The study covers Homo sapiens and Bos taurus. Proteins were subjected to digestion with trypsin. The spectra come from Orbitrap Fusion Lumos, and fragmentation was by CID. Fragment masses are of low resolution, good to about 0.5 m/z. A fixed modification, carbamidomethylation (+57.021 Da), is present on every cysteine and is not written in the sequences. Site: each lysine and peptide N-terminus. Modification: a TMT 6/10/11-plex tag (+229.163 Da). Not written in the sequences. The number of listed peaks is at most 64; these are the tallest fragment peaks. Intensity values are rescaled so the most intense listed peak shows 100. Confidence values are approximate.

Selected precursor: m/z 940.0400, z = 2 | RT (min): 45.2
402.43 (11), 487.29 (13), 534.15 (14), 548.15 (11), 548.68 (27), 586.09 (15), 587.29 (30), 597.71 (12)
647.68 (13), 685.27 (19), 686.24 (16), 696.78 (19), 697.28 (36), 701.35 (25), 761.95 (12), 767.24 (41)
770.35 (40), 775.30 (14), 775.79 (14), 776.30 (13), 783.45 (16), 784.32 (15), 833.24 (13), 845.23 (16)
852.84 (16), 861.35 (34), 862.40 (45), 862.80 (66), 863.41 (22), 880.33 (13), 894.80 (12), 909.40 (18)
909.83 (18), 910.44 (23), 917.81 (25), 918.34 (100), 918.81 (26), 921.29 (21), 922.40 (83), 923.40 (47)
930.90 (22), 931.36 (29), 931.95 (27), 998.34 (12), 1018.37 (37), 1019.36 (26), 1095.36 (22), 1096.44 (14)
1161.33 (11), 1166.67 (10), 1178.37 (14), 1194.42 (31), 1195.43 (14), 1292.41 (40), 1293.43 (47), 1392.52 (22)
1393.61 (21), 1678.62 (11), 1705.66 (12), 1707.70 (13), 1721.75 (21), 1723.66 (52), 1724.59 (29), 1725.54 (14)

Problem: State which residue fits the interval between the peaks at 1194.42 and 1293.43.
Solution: The peaks are 99.01 apart, matching valine (V) with residue mass 99.07.

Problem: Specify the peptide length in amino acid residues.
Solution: 13 residues.

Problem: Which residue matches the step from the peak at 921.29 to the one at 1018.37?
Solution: Gap of 97.08 observed, consistent with residue mass 97.05 for proline (P).

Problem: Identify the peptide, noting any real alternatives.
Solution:
#1 KNCPHVVVGTPGR | 0.99

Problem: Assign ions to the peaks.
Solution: 487.29 y5 | 586.09 y6 | 587.29 b1 | 597.71 b6(2+) | 685.27 y7 | 696.78 b8(2+) | 701.35 b2 | 775.79 b10(2+) | 833.24 a3 | 852.84 b12(2+) | 861.35 b3 | 921.29 y9 | 930.90 precursor-H2O(2+) | 1018.37 y10 | 1019.36 y10 13C | 1095.36 b5 | 1096.44 b5 13C | 1161.33 y11-NH3 | 1178.37 y11 | 1194.42 b6 | 1195.43 b6 13C | 1292.41 y12 | 1293.43 b7 | 1392.52 b8 | 1393.61 b8 13C

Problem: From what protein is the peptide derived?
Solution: ATP-dependent RNA helicase DDX39A (DDX39A, O00148, Homo sapiens), residues 162 to 174.

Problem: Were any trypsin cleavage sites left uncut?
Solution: 1, namely after K1.

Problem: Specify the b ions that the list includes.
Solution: b1, b2, b3, b5, b6, b7, b8, b10 and b12.